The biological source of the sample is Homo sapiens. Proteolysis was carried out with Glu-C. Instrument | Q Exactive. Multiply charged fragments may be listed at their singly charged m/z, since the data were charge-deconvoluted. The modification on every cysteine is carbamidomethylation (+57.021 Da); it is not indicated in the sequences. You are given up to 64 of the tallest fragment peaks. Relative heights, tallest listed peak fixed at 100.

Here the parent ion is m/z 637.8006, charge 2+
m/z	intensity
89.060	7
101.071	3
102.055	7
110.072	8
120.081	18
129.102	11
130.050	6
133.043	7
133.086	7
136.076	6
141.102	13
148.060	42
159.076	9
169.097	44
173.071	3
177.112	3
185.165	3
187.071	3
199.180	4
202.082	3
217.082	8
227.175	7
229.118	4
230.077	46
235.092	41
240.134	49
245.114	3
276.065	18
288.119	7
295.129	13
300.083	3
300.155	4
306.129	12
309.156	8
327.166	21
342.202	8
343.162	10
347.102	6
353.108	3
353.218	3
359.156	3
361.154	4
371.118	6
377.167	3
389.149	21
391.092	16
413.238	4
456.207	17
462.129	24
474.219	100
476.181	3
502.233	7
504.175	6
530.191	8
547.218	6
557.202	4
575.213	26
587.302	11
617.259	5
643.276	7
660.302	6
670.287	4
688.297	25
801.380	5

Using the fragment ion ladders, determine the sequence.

The uncharged mass of the precursor at m/z 637.8006 (2+) is 1273.587 Da.

y ladder, starting at 19.018 for water plus a proton, read from the C-terminus:
y1 148.060: +129.042 = E
y2 235.092: +87.032 = S
y3 306.129: +71.037 = A
y4 377.167: +71.038 = A
y5 474.219: +97.052 = P
y6 587.302: +113.083 = L/I
Delta mass, final y ion to intact peptide (MH+): 687.29 = a gap, not read here

Here is the b series, read from the N-terminus and starting from a proton (1.007):
b? 187.071: +186.064 = possibly W, or A + D, or E + G (order not shown)
b? 347.102: +160.031 = C(+57.02)
b? 462.129: +115.027 = D
b? 575.213: +113.084 = L/I
b? 688.297: +113.084 = L/I
b? 801.380: +113.083 = L/I

Partial sequence: (186.064 Da)CDLLLPAASE. Each L may be isoleucine.

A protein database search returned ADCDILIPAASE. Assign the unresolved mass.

186.064 = AD (calculated 186.064)
Its calculated mass is 1273.586 Da, and the precursor gives 1273.587.

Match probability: 99%
Marked peaks:
148.060 → y1 +E
235.092 → y2 +S
306.129 → y3 +A
377.167 → y4 +A
474.219 → y5 +P
587.302 → y6 +I
187.071 → b2 +AD
347.102 → b3 +C
462.129 → b4 +D
575.213 → b5 +I
688.297 → b6 +L
801.380 → b7 +I
130.050 → y1-H2O
217.082 → y2-H2O
288.119 → y3-H2O
359.156 → y4-H2O
456.207 → y5-H2O
557.202 → b5-H2O
670.287 → b6-H2O
159.076 → a2
547.218 → a5
660.302 → a6
141.102 → int. PA-CO
169.097 → int. PA
199.180 → int. IL-CO
227.175 → int. IL
229.118 → int. DI
240.134 → int. PAA
276.065 → int. DC
327.166 → int. PAAS
342.202 → int. DIL
353.218 → int. IPAA
389.149 → int. CDI
391.092 → int. DCD
502.233 → int. CDIL
504.175 → int. DCDI
102.055 → immonium E
133.043 → immonium C(cam)